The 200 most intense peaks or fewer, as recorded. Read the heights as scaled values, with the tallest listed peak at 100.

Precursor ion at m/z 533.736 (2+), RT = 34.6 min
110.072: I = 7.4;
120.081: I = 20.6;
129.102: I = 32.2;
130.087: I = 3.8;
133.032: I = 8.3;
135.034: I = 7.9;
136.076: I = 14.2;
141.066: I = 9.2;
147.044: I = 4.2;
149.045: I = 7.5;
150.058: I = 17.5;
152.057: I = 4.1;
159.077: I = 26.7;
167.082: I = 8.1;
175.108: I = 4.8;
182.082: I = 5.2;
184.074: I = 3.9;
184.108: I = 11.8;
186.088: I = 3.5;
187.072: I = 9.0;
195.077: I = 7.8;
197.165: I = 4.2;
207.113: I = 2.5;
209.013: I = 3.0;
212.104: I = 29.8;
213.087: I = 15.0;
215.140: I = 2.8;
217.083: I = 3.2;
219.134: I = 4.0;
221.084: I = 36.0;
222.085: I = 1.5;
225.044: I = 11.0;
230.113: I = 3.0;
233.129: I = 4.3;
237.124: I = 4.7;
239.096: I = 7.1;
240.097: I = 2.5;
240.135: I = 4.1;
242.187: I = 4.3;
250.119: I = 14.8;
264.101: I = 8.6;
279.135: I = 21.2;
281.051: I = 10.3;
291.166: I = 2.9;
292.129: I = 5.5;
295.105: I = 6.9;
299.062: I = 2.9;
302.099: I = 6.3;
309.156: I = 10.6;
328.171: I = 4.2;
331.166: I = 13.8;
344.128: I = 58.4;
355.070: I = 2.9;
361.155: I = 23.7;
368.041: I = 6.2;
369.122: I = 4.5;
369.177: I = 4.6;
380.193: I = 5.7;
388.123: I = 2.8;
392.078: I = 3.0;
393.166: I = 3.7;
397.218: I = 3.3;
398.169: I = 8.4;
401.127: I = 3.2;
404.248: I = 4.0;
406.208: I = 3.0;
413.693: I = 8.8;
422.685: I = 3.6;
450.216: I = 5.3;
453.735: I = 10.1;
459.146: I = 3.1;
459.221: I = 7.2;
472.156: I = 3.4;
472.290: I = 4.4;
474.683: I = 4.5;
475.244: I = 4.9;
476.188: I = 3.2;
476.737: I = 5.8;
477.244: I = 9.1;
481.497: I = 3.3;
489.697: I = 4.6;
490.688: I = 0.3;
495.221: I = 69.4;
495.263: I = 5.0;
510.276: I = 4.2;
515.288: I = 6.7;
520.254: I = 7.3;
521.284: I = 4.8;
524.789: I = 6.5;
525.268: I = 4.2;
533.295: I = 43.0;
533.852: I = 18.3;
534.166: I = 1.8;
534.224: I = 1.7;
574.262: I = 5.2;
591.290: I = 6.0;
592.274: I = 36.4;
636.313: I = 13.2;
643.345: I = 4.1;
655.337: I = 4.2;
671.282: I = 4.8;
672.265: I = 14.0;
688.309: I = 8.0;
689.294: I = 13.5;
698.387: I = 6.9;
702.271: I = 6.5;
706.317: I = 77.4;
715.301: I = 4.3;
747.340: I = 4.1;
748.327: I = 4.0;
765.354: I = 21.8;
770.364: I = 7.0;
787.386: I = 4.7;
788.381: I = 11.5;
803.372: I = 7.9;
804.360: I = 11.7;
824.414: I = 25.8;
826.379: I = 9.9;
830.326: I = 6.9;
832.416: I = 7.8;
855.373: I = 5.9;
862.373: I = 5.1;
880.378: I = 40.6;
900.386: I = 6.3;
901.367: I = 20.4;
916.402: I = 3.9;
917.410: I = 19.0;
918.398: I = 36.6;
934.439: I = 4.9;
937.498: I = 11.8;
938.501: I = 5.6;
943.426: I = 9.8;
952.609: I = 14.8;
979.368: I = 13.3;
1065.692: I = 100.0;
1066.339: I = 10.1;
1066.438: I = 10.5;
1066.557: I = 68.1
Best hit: NPPPNADPNM
Confidence in the match: secure
Alternative assignments: nothing close
Formula: C44H67N13O16S; Share of listed intensity explained: 30%; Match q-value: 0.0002; Organism: Homo sapiens; Precursor neutral mass: 1065.457 Da; Order not shown by the fragments: N1-P2
Peak labels: 150.06 is y_1 | 264.10 is y_2 | 361.16 is y_3 | 476.19 is y_4 | 855.37 is y_8 | 212.10 is b_2 | 309.16 is b_3 | 406.21 is b_4 | 520.25 is b_5 | 591.29 is b_6 | 706.32 is b_7 | 803.37 is b_8 | 917.41 is b_9 | 344.13 is y_3-17 | 195.08 is b_2-17 | 292.13 is b_3-17 | 574.26 is b_6-17 | 688.31 is b_7-18 | 689.29 is b_7-17 | 900.39 is b_9-17 | 184.11 is a_2 | 380.19 is int. PPNA | 398.17 is int. PNAD | 477.24 is int. PPPNA | 495.22 is int. PPNAD | 592.27 is int. PPPNAD

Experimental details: Sample from Homo sapiens. Conditions of this sample: material: primary tumor tissue (large intestine); clinical group: colorectal adenocarcinoma; extract: HLA class I peptides (W6/32 immunoprecipitation). Protease treatment was omitted before the peptides were measured. The measurements were made on Orbitrap Ascend.